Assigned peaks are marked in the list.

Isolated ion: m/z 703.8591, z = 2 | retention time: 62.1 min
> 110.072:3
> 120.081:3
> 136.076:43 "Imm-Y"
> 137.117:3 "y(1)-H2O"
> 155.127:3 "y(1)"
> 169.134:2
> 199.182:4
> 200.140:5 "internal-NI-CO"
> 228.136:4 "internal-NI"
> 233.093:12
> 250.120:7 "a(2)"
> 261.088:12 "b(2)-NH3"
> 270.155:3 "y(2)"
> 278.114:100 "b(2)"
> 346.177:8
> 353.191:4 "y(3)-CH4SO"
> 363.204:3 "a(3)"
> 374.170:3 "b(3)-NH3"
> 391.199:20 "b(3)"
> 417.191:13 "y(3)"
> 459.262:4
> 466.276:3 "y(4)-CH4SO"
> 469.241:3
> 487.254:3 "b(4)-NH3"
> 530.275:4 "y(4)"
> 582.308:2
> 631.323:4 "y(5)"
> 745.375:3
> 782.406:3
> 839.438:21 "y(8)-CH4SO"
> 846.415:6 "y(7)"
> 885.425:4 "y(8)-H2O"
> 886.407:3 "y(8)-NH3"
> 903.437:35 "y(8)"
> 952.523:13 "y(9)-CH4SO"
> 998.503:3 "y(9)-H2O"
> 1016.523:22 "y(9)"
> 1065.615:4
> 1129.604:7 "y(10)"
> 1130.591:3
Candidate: YNILGTNTIM(ox)DK(+8) (99%)
Chemical formula: C54[13C]6H99N13[15N]2O21S
Calculated mass: 1405.7003 Da
Mass error: +2.4 ppm
Cleavages seen: 9 of 11
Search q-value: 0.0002
Protein match: Heterogeneous nuclear ribonucleoprotein U (HNRNPU, Q00839)
Precursor neutral mass: 1405.704 Da

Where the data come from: Sample origin: Homo sapiens. The sample: strain: SNU-16; material: cells; health: stomach cancer; fraction: fraction 6. Digestion was done with trypsin. The peptide ions were fragmented by HCD; the mass spectrometer was Q Exactive.